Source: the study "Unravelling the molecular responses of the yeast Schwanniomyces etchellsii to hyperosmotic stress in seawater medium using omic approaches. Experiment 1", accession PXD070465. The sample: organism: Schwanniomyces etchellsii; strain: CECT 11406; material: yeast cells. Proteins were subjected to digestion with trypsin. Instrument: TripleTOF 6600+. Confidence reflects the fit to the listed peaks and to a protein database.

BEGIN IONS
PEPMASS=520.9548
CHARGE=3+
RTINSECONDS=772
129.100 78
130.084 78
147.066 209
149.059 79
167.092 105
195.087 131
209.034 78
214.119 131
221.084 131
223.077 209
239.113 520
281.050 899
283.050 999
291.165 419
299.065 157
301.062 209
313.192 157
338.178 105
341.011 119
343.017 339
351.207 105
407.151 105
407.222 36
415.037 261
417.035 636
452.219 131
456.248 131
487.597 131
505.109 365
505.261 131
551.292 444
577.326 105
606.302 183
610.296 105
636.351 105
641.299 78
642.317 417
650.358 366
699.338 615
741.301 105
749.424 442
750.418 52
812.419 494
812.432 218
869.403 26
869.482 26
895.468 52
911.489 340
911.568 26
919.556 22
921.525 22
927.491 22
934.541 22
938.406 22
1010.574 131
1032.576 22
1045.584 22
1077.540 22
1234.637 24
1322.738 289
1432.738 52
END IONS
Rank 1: THVNVVVIGHVDSGK
Conf.: 99%
Modified residues: none; Elemental formula: C68H113N21O21; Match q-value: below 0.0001; Measured neutral mass: 1559.843 Da; Residues the ladder does not order: T1-H2, V11-D12, S13-K15
Ion assignments:
ion	m/z
y(7)	699.338
b(2)	239.113
b(5)	551.292
b(7)	749.424
y(3)	291.165
y(6)	642.317
b(6)	650.358
y(9)	911.489
y(13)	1322.738
y(8)	812.432
y(4)-NH3^2	195.087
int. VN	214.119
b(4)	452.219
y(9)^2	456.248
y(5)	505.261
b(3)	338.178
y(1)-NH3	130.084